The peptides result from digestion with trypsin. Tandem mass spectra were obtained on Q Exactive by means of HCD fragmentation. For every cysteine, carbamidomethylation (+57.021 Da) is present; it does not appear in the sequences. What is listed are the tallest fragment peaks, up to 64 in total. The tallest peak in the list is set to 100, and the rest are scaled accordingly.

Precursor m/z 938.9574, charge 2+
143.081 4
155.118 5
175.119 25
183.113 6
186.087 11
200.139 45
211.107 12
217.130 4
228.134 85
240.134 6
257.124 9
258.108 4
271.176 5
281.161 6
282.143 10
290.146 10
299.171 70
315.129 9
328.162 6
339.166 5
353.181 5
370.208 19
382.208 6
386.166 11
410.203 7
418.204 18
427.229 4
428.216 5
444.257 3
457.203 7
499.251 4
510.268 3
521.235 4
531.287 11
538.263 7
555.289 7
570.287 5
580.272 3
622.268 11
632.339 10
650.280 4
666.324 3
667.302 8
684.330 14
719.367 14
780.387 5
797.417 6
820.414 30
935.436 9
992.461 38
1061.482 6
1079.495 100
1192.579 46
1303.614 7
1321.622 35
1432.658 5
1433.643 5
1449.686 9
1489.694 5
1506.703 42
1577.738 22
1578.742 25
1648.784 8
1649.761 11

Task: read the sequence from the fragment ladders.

At charge 2+, a precursor m/z of 938.9574 gives a neutral mass of 1875.900 Da.

y ladder as read from the C-terminus, with water plus a proton (19.018) as the base:
y1 175.119: +156.101 = R
y2 290.146: +115.027 = D
y3 418.204: +128.058 = Q
y4 531.287: +113.083 = L/I
y5 632.339: +101.052 = T
y6 719.367: +87.028 = S
y7 820.414: +101.047 = T
y8 935.436: +115.022 = D
y9 992.461: +57.025 = G
y10 1079.495: +87.034 = S
y11 1192.579: +113.084 = L/I
y12 1321.622: +129.043 = E
y? 1649.761: +328.139 = a stretch that the mass alone does not identify
Beyond the last y ion, up to the whole peptide (MH+): 227.15 = possibly A + R, or K + V, or L/I + N, or Q + V (order not shown)

The b series goes from the N-terminus, and its starting value is a proton (1.007):
b2 228.134: +227.127 = possibly A + R, or L/I + N, or Q + V (order not shown)
b3 299.171: +71.037 = A
b4 370.208: +71.037 = A
b5 427.229: +57.021 = G

Across the two ladders, b 427.229 to the complement of y 1321.622: 129.06 = E

So far the sequence reads [227.127]AAGEELSGDTSTLQDR, with masses in place of the unread parts. L is written for L/I.

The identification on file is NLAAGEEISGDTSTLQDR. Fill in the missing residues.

227.127 Da is NL, whose residues add up to 227.127.
The peptide's calculated mass is 1875.881 Da.

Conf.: 90%
Explained peaks:
ion	m/z
int(AA)	143.081
y(1)	175.119
a(2)	200.139
b(2)-17	211.107
b(2)	228.134
int(AGE)	258.108
a(3)	271.176
b(3)-18	281.161
b(3)-17	282.143
y(2)	290.146
b(3)	299.171
b(4)-17	353.181
b(4)	370.208
b(5)-17	410.203
y(3)	418.204
b(5)	427.229
y(4)	531.287
b(6)-18	538.263
y(5)	632.339
b(7)-18	667.302
y(6)	719.367
b(8)-18	780.387
y(7)	820.414
y(8)	935.436
y(9)	992.461
y(10)-18	1061.482
y(10)	1079.495
y(11)	1192.579
y(12)-18	1303.614
y(12)	1321.622
y(13)-18	1432.658
y(13)-17	1433.643
y(16)	1649.761